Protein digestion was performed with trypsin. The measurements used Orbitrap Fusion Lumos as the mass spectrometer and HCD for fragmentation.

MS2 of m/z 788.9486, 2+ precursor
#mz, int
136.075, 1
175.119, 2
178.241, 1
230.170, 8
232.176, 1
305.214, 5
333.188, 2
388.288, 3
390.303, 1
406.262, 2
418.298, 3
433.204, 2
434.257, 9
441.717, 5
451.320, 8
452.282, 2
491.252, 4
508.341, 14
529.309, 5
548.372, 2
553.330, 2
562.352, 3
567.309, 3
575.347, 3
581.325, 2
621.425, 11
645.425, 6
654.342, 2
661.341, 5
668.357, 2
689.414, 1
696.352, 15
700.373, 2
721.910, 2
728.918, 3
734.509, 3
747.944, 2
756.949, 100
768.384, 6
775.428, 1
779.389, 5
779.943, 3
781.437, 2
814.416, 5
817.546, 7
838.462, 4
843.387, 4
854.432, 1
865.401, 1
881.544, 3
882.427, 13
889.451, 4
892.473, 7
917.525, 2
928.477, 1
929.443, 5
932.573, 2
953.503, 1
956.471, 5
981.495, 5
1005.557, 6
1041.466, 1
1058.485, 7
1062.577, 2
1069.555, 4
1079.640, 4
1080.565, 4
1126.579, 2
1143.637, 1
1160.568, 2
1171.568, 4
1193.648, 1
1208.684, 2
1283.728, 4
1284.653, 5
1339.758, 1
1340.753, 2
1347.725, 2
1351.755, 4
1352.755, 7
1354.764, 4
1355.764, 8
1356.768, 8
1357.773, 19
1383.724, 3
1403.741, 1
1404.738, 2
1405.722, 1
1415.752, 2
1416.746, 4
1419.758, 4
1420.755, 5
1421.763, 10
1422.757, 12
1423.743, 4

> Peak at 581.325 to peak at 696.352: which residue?
For a gap of 115.027, the match is aspartate (D), with residue mass 115.027.

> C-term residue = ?
K (lysine).

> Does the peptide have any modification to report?
Yes, it bears a TMTpro tag on the N-terminus, oxidation on M4 and a TMTpro tag on K8.

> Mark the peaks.
756.949  parent-CH4SO^2+
696.352  b3
508.341  y2
621.425  y3
434.257  b1
451.320  y1
892.473  b5-CH4SO
817.546  y5-CH4SO
1005.557  b6-CH4SO
305.214  cleaved tag
956.471  b5
779.389  b4-CH4SO
843.387  b4
1069.555  b6
1079.640  y7-CH4SO
779.943  parent-H2O^2+
734.509  y4
881.544  y5
1062.577  b7-CH4SO
932.573  y6-CH4SO
553.330  a2
581.325  b2
406.262  a1
668.357  a3
1126.579  b7
1143.637  y7
928.477  a5

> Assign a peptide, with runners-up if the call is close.
[TMTpro]-EFDM[Oxidation]ILGK[TMTpro] (very high)
Apparently also in the isolation window: [TMTpro]-LGVDLDAQTWR (2+), giving y1 175.119, y5 661.341, b4 689.414, y7 889.451, b6 917.525, y10 1160.568, b10 1403.741